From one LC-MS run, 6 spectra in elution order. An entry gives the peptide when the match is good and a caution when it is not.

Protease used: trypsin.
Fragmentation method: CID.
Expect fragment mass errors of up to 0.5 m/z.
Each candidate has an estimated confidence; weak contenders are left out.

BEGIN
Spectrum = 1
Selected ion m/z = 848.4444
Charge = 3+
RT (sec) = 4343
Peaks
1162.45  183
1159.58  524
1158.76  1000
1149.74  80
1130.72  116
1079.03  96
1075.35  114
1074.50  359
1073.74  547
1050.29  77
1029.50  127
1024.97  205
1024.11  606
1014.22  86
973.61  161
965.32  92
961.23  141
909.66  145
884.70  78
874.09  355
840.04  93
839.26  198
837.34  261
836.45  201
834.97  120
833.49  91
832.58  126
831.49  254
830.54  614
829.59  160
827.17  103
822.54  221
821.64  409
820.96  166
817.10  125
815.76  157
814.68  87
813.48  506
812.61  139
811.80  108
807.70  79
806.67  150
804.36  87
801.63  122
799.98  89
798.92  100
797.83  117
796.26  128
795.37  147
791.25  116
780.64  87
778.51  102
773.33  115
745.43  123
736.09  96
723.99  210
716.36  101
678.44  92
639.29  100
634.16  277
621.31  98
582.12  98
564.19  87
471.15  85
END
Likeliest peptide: LLGLVTQASVYHWSIEGDSEPIK at M+1
Reliability: 0.99
Modifications: none
Chemical formula: C116H180N28O36
Intensity explained: 32%
Cleavages seen: 9 of 22
Order not fixed by the main ion series: G3-L4, V10-I15, G17-K23
Marked peaks: y7 745.43, b14 2+ or b8-H2O 778.51, y14 2+ 830.54, b15 2+ 834.97, y15 2+ 874.09, y16 2+ 909.66, y17 2+ 973.61, y18 2+ 1024.11, y19 2+ 1073.74, y21-H2O 2+ 1149.74, y21 2+ 1158.76

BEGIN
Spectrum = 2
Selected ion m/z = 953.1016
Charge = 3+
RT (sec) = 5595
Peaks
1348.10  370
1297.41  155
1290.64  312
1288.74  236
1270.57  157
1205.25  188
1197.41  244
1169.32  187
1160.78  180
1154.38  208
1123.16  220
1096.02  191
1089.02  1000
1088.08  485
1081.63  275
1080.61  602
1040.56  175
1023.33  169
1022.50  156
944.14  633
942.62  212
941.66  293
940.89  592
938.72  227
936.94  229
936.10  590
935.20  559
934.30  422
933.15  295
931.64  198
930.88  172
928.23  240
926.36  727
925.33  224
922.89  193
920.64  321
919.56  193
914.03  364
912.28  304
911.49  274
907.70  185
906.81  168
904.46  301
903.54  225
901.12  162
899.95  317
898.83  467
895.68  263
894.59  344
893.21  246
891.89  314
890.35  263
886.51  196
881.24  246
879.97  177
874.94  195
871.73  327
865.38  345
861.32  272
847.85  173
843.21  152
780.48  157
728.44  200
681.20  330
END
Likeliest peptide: TYVDTTPGEFDSFQDIM(+15.99)NLYEGGIK at M+1
Reliability: 0.50
Marked peaks: b6 681.20, y9-H2O 1022.50, y9 1040.56, b19 2+ 1096.02, b22 2+ 1270.57

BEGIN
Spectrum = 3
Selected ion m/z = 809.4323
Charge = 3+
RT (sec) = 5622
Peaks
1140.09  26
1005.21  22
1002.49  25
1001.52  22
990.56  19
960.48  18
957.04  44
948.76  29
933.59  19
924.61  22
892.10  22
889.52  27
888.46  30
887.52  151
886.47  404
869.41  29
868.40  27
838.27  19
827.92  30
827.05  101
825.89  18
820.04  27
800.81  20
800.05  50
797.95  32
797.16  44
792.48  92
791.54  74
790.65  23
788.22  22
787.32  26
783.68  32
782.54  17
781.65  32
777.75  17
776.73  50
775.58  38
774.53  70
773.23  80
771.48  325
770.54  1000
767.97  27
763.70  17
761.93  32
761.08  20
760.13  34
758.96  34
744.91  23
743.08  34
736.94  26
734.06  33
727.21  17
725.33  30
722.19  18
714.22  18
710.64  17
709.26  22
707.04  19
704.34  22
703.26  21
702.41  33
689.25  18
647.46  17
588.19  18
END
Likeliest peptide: VDIGQFLLPPNVMGEINEIQAK at M+1
Reliability: 0.90
Modifications: none
Chemical formula: C109H177N27O33S
Intensity explained: 46%
Cleavages seen: 4 of 21
Order not fixed by the main ion series: V1-L7, P9-M13, G14-I16, N17-K22
Marked peaks: y6 702.41, y14 2+ 770.54, y15 2+ 827.05, b8 886.47, b8 isotope 887.52, y9 1001.52

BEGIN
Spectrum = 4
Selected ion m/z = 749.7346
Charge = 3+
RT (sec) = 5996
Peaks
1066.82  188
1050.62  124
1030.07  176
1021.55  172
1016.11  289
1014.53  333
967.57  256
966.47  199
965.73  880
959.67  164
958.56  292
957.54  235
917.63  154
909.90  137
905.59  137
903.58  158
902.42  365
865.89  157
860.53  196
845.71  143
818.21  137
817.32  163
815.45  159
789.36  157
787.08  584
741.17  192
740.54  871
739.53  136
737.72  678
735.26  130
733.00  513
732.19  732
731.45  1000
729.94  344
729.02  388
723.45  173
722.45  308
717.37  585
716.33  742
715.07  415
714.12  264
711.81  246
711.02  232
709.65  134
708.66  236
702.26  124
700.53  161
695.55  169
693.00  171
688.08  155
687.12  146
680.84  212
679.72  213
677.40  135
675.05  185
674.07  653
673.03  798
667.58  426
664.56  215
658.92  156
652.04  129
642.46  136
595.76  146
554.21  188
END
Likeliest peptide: GMQPLFDLPLDGFVNSLAIAK at M+1
Reliability: 0.85
Modifications: none
Chemical formula: C104H164N24O29S
Intensity explained: 24%
Cleavages seen: 9 of 20
Order not fixed by the main ion series: G1-Q3, P4-L5, P9-F13, N15-A18, I19-A20
Marked peaks: y13 2+ 673.03, y7 716.33, y15 2+ 787.08, b7 789.36, y8 815.45, y16 2+ 860.53, b8 902.42, b8 isotope 903.58, b18 2+ 958.56, y18 2+ 965.73, b20 2+ 1050.62

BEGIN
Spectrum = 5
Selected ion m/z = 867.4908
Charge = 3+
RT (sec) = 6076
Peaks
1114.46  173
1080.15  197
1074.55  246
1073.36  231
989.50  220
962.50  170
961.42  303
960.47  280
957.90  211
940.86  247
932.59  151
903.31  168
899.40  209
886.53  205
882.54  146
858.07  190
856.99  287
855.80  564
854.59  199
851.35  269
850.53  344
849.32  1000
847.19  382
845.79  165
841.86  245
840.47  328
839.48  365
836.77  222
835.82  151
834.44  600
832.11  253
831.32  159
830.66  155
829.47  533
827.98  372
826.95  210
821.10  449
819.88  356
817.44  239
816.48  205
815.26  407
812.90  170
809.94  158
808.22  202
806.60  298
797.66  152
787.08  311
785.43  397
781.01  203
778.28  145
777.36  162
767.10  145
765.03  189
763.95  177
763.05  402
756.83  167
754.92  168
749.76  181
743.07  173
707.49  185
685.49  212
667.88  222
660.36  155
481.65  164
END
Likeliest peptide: unassigned

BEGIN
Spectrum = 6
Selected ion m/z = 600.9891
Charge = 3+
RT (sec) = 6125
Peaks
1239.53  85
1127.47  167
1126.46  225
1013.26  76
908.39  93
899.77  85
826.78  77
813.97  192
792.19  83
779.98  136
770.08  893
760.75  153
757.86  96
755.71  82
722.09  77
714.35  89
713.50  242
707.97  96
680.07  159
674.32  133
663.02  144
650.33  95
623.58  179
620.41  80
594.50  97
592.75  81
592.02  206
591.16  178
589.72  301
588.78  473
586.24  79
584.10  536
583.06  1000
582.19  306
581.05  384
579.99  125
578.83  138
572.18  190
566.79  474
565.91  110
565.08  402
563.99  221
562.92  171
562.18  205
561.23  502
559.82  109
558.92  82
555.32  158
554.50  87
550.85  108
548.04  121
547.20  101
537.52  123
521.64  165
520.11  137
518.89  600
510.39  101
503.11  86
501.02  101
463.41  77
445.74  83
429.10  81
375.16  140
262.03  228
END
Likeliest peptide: ELQALLEEAEIWLSR at M+1
Reliability: 0.99
Modifications: none
Chemical formula: C81H130N20O26
Intensity explained: 35%
Cleavages seen: 7 of 14
Order not fixed by the main ion series: E1-A4, E7-E10, S14-R15
Marked peaks: y2 262.03, y3 375.16, b5 555.32, y4 561.23, y4 isotope 562.18, b10 2+ 563.99, y9 2+ 566.79, b11 2+ 620.41, y10 2+ 623.58, b6-H2O 650.33, y5 674.32, y11 2+ 680.07, b12 2+ 713.50, b13 2+ 770.08, y14-H2O 2+ 826.78, b8-H2O 908.39, b10 1126.46, b10 isotope 1127.47, b11 1239.53